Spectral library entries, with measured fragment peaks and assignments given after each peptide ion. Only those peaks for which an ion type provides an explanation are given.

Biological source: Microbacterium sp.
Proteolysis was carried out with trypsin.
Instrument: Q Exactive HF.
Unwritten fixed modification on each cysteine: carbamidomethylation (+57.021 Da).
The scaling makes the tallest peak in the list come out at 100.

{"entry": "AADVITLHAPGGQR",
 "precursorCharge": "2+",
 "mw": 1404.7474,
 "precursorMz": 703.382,
 "mzs": [258.109,329.180,357.177,514.277,585.312,722.367,835.451,936.494,1049.595],
 "intensities": [100,31,33,42,27,71,28,76,31],
 "ion": ["b3","a4","b4","y5","y6","y7","y8","y9","y10"]}
Match confidence: confident

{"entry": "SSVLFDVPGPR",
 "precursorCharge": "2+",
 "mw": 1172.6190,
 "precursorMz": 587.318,
 "mzs": [86.097,120.081,158.092,175.071,175.119,256.130,274.140,426.247,525.314,640.342,787.408,900.494],
 "intensities": [100,38,7,10,59,67,28,31,45,30,55,42],
 "ion": ["L/I immonium","F immonium","y1-NH3","b2","y1","b3-H2O","b3","y4","y5","y6","y7","y8"]}
Match confidence: confident

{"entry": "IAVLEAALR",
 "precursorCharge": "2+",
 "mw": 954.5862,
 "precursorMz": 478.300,
 "mzs": [72.082,84.045,86.097,157.134,175.119,185.129,185.165,213.160,284.196,430.278,559.321,672.407,771.471,842.506],
 "intensities": [31,3,100,26,21,49,13,5,12,12,25,28,22,9],
 "ion": ["V immonium","E-H2O immonium","L/I immonium","a2","y1","b2","internal-VL-CO","internal-VL","b3","y4","y5","y6","y7","y8"]}
Match confidence: confident

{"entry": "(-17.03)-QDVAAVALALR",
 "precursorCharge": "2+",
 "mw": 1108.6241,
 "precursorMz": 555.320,
 "mzs": [86.097,175.119,298.140,326.136,359.239,397.172,468.210,472.326,543.359,642.430,713.470],
 "intensities": [35,37,27,66,13,100,37,26,98,78,40],
 "ion": ["L/I immonium","y1","a3","b3","y3","b4","b5","y4","y5","y6","y7"]}
Match confidence: confident